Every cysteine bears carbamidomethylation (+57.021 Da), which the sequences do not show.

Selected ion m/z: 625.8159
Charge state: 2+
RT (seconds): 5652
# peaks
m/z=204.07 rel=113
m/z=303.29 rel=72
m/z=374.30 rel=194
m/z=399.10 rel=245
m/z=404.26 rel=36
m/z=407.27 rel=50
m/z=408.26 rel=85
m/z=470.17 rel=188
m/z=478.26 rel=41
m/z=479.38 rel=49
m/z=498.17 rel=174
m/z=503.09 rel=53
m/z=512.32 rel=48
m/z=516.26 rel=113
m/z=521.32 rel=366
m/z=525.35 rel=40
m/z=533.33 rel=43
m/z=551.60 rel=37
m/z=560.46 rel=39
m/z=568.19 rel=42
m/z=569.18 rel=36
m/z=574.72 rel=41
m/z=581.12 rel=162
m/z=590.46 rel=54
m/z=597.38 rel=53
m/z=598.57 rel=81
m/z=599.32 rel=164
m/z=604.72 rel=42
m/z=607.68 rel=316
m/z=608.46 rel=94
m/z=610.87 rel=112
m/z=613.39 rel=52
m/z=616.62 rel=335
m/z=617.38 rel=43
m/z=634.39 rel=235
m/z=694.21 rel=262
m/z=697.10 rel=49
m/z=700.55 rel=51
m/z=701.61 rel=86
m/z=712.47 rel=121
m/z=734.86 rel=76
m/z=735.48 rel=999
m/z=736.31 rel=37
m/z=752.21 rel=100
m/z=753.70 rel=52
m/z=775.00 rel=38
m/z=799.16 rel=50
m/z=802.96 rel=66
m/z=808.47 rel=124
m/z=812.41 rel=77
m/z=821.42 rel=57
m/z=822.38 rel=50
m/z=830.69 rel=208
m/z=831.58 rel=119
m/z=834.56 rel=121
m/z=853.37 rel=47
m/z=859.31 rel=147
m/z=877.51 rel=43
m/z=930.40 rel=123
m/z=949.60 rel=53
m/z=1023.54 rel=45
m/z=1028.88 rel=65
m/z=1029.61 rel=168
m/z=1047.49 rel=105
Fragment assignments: {"y2 +GK": 204.07, "y4 +IG": 374.30, "y6 +FL": 634.39, "y7 +T": 735.48, "b4": 516.26, "b7 +TFL": 877.51, "b9 +IG": 1047.49, "b4-H2O": 498.17, "b5-H2O": 599.32, "b7-H2O": 859.31, "prec-H2O^2": 616.62}
Best match: EQEETFLIGGK
How sure: 80%
Next best: EQEETLFIGGK, 5%

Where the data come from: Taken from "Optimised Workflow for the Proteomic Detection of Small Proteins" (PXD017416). Sample from Bacillus subtilis subsp. subtilis str. 168. Sample details: strain: 168 trp+; material: cells; extract: trypsin digest; method: LTQ Orbitrap Elite, CID. The peptides come from proteins digested with trypsin. MS/MS fragmentation: CID. MS2 resolution: low (0.5 m/z tolerance).